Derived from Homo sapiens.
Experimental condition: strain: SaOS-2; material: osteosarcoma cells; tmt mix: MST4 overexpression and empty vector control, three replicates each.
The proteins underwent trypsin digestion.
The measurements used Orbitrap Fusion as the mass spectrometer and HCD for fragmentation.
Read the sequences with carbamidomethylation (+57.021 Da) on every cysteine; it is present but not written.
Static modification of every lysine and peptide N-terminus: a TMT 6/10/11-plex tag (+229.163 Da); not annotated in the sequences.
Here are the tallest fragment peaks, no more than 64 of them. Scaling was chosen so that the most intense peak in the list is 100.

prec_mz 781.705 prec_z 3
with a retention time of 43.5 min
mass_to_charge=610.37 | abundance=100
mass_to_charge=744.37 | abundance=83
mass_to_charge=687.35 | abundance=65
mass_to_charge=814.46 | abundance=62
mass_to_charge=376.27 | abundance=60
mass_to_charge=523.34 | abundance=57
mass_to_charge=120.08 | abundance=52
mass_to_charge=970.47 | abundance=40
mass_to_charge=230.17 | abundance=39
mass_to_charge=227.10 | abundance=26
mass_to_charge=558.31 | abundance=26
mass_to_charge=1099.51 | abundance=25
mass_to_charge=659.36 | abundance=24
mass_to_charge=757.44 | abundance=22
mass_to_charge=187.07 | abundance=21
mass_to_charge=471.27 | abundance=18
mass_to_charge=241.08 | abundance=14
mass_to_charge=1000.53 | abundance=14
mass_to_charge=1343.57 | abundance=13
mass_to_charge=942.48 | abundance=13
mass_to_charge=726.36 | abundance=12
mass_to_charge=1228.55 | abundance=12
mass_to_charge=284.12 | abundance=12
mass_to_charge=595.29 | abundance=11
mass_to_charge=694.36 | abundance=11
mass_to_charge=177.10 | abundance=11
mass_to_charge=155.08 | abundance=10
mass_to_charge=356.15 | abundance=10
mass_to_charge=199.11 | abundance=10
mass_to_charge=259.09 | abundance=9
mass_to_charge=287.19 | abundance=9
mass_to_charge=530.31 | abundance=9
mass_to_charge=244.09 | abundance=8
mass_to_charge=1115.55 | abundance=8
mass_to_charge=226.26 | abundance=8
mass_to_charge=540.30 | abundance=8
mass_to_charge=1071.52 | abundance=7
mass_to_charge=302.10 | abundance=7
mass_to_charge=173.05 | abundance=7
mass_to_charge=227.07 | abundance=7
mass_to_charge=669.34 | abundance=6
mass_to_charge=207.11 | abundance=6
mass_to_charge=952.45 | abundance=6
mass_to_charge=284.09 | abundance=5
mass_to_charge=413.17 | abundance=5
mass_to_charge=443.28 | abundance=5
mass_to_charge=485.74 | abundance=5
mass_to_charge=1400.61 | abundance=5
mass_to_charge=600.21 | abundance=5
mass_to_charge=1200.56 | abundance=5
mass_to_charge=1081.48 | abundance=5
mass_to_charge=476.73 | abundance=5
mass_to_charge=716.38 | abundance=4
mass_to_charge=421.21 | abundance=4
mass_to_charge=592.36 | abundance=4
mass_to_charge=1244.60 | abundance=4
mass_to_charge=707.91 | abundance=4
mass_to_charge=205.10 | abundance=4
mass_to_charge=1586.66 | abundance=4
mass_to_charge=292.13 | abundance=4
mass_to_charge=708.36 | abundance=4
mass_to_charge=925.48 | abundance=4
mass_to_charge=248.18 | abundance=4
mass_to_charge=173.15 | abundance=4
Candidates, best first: {"GPSSEGPEEEDGEGFSFK": "99%"}
Modified residues: only the fixed ones
Molecular formula: C96[13C]8H153N21[15N]2O38
Theoretical neutral mass: 2342.0956 Da
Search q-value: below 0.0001
Source protein: Matrix-remodeling-associated protein 7 (MXRA7, P84157)
Protein positions: 125-142
Protein's organism: Homo sapiens
Stretches of unproven order: P2-S3, P7-E8, G12-E13
Fragment ions:
120.08	immonium F
155.08	internal GP
173.05	internal DG
177.10	internal GF-CO
187.07	internal EG
199.11	internal PE-CO
205.10	internal GF
227.10	internal PE
230.17	cleaved tag
241.08	internal EE-H2O
244.09	internal GEG
259.09	internal EE
284.09	internal EDG-H2O
284.12	internal EGP
287.19	b1
292.13	internal GFS
302.10	internal EDG
376.27	y1
413.17	internal EGPE
443.28	a3
471.27	b3
523.34	y2
530.31	a4
540.30	b4-H2O
558.31	b4
592.36	y3-H2O
610.37	y3
659.36	a5
669.34	b5-H2O
687.35	b5
716.38	a6
726.36	b6-H2O
744.37	b6
757.44	y4
814.46	y5
942.48	a8
952.45	b8-H2O
970.47	b8
1000.53	y7
1071.52	a9
1099.51	b9
1115.55	y8
1228.55	b10
1244.60	y9
1343.57	b11
1586.66	b14